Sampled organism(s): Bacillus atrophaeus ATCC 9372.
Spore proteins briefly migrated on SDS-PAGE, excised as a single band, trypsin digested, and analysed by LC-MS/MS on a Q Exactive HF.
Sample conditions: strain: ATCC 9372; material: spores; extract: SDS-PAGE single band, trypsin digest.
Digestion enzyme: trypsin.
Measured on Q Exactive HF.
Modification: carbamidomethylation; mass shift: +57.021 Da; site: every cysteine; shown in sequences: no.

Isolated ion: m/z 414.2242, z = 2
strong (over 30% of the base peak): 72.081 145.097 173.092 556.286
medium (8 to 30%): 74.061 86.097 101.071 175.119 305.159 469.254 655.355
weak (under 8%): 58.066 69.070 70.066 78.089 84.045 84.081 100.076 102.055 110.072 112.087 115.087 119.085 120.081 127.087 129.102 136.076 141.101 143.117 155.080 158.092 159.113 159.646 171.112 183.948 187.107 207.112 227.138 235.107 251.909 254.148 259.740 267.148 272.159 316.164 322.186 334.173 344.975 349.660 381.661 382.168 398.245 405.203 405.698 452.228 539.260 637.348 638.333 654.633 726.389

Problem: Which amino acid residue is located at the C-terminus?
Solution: R (arginine).

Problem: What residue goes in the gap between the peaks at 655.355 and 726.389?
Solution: The interval measures 71.034 and matches alanine (A), residue mass 71.037.

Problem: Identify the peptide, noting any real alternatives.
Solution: TAVSFFR
Assignment confidence: 0.99

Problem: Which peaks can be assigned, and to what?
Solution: 72.08 is Imm-V | 74.06 is a1 | 112.09 is Imm-R-17 | 120.08 is Imm-F | 143.12 is int(AV-28) | 145.10 is a2 | 155.08 is b2-18 | 158.09 is y1-17 | 159.11 is int(VS-28) | 171.11 is int(AV) | 173.09 is b2 | 175.12 is y1 | 187.11 is int(VS) | 207.11 is int(SF-28) | 235.11 is int(SF) | 254.15 is b3-18 | 272.16 is b3 | 305.16 is y2-17 | 316.16 is int(VSF-18) | 322.19 is y2 | 334.17 is int(VSF) | 452.23 is y3-17 | 469.25 is y3 | 539.26 is y4-17 | 556.29 is y4 | 637.35 is y5-18 | 638.33 is y5-17 | 655.36 is y5 | 726.39 is y6

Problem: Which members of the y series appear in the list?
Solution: y1, y2, y3, y4, y5 and y6.

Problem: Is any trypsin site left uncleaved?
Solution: The peptide contains none.

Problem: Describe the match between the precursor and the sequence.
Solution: Computed m/z 414.2241, giving +0.1 ppm error.

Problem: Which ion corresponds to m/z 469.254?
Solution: The ion y3 accounts for m/z 469.254: the last 3 residues (FFR), charge 1+.